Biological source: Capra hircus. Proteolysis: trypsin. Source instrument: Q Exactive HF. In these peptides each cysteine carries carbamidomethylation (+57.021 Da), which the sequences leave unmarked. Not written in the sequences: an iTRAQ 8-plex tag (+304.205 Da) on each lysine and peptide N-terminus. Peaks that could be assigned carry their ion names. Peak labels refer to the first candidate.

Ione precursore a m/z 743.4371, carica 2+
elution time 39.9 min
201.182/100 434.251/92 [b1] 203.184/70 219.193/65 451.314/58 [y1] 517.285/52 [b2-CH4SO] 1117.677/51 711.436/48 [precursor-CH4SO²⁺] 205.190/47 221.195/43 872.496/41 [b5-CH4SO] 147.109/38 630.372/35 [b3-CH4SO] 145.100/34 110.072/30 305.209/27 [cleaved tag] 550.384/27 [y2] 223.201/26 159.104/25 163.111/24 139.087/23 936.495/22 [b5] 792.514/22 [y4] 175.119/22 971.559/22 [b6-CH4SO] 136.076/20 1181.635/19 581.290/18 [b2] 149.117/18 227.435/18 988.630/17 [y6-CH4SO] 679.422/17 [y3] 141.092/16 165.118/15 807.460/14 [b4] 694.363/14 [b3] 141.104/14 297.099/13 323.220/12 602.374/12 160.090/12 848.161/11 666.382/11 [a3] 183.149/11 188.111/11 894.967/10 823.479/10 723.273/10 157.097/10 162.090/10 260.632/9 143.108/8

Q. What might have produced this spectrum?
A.
1) EM(+15.99)LLEVK (prob. 99%)

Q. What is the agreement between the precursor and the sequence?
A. Theoretical m/z = 743.4440, thus error = -9.2 ppm.

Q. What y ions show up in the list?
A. y1, y2, y3 and y4.